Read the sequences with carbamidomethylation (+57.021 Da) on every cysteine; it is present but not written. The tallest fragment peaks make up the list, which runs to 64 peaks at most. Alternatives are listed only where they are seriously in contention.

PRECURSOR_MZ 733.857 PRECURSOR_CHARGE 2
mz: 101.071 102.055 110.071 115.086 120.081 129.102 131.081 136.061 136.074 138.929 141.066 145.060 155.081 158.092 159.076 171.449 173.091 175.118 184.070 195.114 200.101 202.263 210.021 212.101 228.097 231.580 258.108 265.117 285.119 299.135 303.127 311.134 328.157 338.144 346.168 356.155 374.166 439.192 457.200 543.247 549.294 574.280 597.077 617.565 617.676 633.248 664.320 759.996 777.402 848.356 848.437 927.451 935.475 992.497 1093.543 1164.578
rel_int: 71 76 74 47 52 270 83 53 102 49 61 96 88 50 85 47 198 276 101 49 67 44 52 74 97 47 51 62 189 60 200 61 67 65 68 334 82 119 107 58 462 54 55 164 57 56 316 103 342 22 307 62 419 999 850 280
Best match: GSGTATGSAIDTATTR
How sure: 99%
Modified residues: none; Theoretical neutral mass: 1465.7009 Da; Bond coverage: 10 of 15; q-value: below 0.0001; Protein match: Exocyst complex component Sec10-like alpha-helical bundle domain-containing protein (PHATRDRAFT_48959, B7G909); Location: 422-437; Observed mass: 1465.699 Da; Order taken from the database: G1-S2, G3-T4, T12-T15
Matched peaks: y1 (175.118); y5 (549.294); y6 (664.320); y7 (777.402); y8 (848.437); y9 (935.475); y10 (992.497); y11 (1093.543); y12 (1164.578); b2 (145.060); b4 (303.127); b5 (374.166); y1-NH3 (158.092); y12-NH3 2+ (574.280); b3-H2O (184.070); b4-H2O (285.119); b5-H2O (356.155); b6-H2O (457.200); a5 (346.168); GT-CO internal (131.081); GT-H2O internal (141.066); TA-H2O internal (155.081); GT internal (159.076); TA internal (173.091)

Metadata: The sample originates from Phaeodactylum tricornutum. The sample: material: cells. Proteins were digested with trypsin. These spectra were measured on Q Exactive Plus.